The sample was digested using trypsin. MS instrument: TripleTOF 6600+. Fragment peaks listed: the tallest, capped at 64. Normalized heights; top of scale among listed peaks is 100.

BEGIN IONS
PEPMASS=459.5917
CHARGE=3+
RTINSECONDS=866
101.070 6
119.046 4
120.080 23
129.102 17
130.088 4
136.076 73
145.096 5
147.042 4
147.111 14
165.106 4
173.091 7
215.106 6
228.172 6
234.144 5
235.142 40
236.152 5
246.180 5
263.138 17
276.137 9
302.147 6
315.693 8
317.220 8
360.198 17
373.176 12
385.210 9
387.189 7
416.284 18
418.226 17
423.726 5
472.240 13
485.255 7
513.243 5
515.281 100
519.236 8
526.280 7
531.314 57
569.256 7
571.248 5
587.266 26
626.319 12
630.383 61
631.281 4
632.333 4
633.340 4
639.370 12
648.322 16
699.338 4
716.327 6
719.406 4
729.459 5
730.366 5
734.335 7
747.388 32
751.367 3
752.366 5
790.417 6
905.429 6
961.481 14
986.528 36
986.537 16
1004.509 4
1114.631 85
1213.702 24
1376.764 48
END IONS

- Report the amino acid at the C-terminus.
  Residue: lysine (K).

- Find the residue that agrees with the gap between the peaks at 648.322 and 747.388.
  It works out to 99.066, which fits valine (V) (residue mass 99.068).

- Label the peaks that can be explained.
  - 147.111: y1
- 246.180: y2
- 317.220: y3
- 416.284: y4
- 531.314: y5
- 630.383: y6
- 315.693: y6++
- 729.459: y7
- 986.537: y9
- 1114.631: y10
- 1213.702: y11
- 263.138: b2
- 648.322: b5
- 747.388: b6
- 423.726: b7++
- 961.481: b8
- 129.102: y1-H2O
- 130.088: y1-NH3
- 228.172: y2-H2O
- 485.255: y9-NH3++
- 631.281: b5-NH3
- 730.366: b6-NH3
- 472.240: b8-H2O++
- 235.142: a2
- 1376.764: precursor
- 385.210: internal-VDVA
- 136.076: imm Y

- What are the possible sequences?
  YVKPC(+57.02)VVDVAVK (confident, 99%)
Likely interfering peptide: ATEAVDFQPPSSK, charge 3, m/z 459.56; its peaks: b2 173.091, y2 234.144, y5 515.281, b6 587.266, b7 734.335, y9 1004.509